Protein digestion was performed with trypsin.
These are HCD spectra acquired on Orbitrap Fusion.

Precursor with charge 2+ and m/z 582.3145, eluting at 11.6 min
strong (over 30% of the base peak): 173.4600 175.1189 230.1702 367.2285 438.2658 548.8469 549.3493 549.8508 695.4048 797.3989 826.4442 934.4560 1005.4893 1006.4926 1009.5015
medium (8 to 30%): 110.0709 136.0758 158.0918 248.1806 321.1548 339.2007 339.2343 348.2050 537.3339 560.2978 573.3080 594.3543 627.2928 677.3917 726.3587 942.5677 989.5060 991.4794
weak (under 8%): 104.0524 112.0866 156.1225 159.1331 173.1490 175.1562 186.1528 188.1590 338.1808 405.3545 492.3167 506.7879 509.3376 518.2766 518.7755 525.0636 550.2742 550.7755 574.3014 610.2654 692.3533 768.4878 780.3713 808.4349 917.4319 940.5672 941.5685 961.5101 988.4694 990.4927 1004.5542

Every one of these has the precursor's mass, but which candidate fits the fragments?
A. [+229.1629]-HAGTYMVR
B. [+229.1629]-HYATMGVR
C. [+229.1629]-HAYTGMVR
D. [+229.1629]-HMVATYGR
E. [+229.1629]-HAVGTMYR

Option E.

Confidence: secure
Identified fragments: y1 at 175.1189, y2 at 338.1808, y5 at 627.2928, y6 at 726.3587, y7 at 797.3989, b1 at 367.2285, b2 at 438.2658, b3 at 537.3339, b4 at 594.3543, b5 at 695.4048, b5 2+ at 348.2050, b6 at 826.4442, b7 at 989.5060, y1-NH3 at 158.0918, y2-NH3 at 321.1548, y5-NH3 at 610.2654, y7-NH3 at 780.3713, b5-H2O at 677.3917, b5-H2O 2+ at 339.2007, b6-H2O at 808.4349, a1 at 339.2343, a3 at 509.3376, a7 at 961.5101, prec-H2O 2+ at 573.3080, imm(M) at 104.0524, imm(H) at 110.0709, imm(R-NH3) at 112.0866, imm(Y) at 136.0758, whole tag at 230.1702